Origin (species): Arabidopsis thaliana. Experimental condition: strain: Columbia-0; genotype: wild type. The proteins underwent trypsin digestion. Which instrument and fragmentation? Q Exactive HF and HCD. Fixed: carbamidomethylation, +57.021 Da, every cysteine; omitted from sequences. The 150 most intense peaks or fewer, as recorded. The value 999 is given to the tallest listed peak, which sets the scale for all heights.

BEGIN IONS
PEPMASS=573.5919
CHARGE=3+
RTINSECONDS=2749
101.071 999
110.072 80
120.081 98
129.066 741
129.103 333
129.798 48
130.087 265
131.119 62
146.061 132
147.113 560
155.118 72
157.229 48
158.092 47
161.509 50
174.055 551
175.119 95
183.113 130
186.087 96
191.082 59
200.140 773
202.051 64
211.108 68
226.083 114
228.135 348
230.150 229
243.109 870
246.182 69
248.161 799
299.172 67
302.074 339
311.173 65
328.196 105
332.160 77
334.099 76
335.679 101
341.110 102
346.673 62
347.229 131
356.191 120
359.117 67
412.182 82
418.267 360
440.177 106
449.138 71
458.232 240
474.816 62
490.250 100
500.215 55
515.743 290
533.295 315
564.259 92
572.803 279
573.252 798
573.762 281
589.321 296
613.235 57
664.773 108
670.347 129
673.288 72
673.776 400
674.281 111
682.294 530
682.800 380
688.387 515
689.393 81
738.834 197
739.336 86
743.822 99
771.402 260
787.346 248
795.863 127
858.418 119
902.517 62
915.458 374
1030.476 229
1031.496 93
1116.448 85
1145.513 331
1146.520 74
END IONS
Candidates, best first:
1) GANLW(diox)DDGSTHDAVTK - high, 90%
PTMs: dioxidation on W5
Elemental formula: C71H107N21O29
Monoisotopic mass: 1717.7544 Da
Share of listed intensity explained: 68%
Cleavages seen: 13 of 15
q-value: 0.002
Measured neutral mass: 1717.754 Da
Stretches of unproven order: G1-A2, G8-S9
Ion assignments: 101.071: a2; 110.072: imm. H; 129.066: b2; 129.103: y1-H2O; 130.087: y1-NH3; 147.113: y1; 158.092: int(AN-CO); 186.087: int(AN); 200.140: int(NL-CO); 226.083: b3-NH3; 228.135: int(NL); 230.150: y2-H2O; 243.109: b3; 248.161: y2; 299.172: int(ANL); 328.196: a4; 332.160: int(LW(diox)); 335.679: y6++; 347.229: y3; 356.191: b4; 418.267: y4; 458.232: y9++; 515.743: y10++; 533.295: y5; 564.259: y11-H2O++; 670.347: y6; 673.288: y12-H2O++; 673.776: y12-NH3++; 674.281: y12-NH3++ 13C; 682.294: y12++; 682.800: y12++ 13C; 738.834: y13++; 739.336: y13++ 13C; 771.402: y7; 787.346: y14-NH3++; 795.863: y14++; 915.458: y9; 1030.476: y10; 1145.513: y11; 1146.520: y11 13C